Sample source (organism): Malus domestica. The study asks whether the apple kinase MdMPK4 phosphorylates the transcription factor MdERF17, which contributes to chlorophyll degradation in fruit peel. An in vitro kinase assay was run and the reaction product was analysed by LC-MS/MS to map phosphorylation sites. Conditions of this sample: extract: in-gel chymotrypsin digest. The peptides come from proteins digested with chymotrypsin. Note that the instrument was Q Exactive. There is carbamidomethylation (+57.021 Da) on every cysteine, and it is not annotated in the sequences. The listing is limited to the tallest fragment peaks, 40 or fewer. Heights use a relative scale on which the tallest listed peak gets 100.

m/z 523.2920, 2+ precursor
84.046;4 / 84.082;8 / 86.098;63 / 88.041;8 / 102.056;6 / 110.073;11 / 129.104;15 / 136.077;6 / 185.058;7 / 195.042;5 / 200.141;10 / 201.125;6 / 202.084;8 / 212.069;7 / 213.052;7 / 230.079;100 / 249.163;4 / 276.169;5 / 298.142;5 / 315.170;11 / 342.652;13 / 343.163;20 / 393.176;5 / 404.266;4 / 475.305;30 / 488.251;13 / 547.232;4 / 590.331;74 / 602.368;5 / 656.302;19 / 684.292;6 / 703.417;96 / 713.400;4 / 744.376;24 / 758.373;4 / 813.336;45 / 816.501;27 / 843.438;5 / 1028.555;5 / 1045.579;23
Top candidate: DNIIDAKRT (confident)
Modified residues: none; Calculated mass: 1044.5564 Da; Backbone bonds with an ion: 6 of 8; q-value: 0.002; Neutral mass: 1044.569 Da; Specificity: one end was not made by the enzyme; Order not shown by the fragments: D1-N2, R8-T9
Peak identities:
84.046;4 "?" / 84.082;8 "imm K-NH3" / 86.098;63 "imm L/I" / 88.041;8 "a1+" / 102.056;6 "y1-H2O+" / 110.073;11 "?" / 129.104;15 "?" / 136.077;6 "?" / 185.058;7 "?" / 195.042;5 "?" / 200.141;10 "internal AK" / 201.125;6 "?" / 202.084;8 "a2+" / 212.069;7 "b2-H2O+" / 213.052;7 "b2-NH3+" / 230.079;100 "b2+" / 249.163;4 "?" / 276.169;5 "y2+" / 298.142;5 "?" / 315.170;11 "a3+" / 342.652;13 "?" / 343.163;20 "b3+" / 393.176;5 "?" / 404.266;4 "y3+" / 475.305;30 "y4+" / 488.251;13 "?" / 547.232;4 "?" / 590.331;74 "y5+" / 602.368;5 "?" / 656.302;19 "?" / 684.292;6 "?" / 703.417;96 "y6+" / 713.400;4 "?" / 744.376;24 "?" / 758.373;4 "?" / 813.336;45 "?" / 816.501;27 "y7+" / 843.438;5 "?" / 1028.555;5 "?" / 1045.579;23 "parent+"